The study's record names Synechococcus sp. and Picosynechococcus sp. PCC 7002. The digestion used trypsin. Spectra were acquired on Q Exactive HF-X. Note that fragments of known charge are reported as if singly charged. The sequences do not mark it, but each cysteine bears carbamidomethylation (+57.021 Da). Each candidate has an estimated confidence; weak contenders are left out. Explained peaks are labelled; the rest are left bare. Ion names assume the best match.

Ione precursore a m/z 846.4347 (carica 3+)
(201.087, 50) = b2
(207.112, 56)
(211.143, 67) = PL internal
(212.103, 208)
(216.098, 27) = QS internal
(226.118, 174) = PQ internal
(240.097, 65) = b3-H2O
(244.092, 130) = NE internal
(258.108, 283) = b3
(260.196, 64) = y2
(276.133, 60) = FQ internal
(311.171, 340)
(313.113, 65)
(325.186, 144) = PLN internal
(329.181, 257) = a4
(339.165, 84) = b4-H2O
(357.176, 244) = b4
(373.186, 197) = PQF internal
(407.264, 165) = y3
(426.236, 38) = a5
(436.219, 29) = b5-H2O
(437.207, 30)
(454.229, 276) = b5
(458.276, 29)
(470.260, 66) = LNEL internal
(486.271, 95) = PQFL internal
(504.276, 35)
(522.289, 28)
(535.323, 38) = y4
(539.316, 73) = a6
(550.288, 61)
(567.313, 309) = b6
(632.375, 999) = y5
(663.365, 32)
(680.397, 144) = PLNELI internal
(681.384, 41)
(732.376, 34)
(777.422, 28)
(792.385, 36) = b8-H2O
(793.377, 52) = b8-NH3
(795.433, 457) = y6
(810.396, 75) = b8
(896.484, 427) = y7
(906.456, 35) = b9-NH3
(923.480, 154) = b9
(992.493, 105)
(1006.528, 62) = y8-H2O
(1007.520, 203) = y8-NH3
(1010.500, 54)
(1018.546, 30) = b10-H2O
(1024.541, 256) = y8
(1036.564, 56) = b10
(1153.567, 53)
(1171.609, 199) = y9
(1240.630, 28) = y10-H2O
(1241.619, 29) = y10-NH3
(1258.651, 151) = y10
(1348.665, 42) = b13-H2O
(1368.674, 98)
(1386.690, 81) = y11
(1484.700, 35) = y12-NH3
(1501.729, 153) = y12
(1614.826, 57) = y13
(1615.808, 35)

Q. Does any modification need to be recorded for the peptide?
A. None.

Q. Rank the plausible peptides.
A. EAGVPLNELIDQSFQTYPQFLK
Reliability: very strong
Close rivals: n/a

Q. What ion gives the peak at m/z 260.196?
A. The peak at m/z 260.196 is assigned to y2, which represents the last 2 residues (LK), charge 1+.

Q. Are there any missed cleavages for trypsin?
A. Missed cleavages: none.